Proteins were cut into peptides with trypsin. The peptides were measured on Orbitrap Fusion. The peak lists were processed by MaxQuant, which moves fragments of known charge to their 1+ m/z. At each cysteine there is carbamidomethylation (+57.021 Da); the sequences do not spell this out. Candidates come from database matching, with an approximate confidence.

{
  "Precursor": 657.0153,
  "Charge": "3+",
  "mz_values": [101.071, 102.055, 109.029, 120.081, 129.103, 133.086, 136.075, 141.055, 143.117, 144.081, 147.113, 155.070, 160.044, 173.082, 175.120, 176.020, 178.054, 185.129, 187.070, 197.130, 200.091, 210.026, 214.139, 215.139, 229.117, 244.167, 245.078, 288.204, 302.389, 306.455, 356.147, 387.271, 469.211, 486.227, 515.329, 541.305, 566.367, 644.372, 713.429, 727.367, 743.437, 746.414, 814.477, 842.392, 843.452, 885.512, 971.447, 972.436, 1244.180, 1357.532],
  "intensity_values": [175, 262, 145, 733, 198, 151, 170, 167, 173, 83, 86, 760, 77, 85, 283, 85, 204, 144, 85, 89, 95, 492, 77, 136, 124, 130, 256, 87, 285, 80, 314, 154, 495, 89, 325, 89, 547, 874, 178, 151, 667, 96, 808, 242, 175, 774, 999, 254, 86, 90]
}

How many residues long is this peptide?
Its length is 18 residues.

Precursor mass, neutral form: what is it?
The calculation (m/z − 1.00728) × 3 returns 1968.024 Da.

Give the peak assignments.
- 175.120: y1
- 288.204: y2
- 387.271: y3
- 515.329: y4
- 644.372: y5
- 743.437: y6
- 814.477: y7
- 885.512: y8
- 541.305: b5
- 727.367: b7
- 842.392: b8
- 971.447: b9
- 486.227: b9^2+
- 185.129: int. IA
- 187.070: int. GE
- 229.117: int. VE
- 245.078: int. ED
- 101.071: imm(Q)
- 102.055: imm(E)

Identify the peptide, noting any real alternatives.
SRPSIGEDEIAAVEQVLR
Confidence: confident

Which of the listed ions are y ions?
y1, y2, y3, y4, y5, y6, y7 and y8.

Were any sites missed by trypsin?
Missed sites: 0.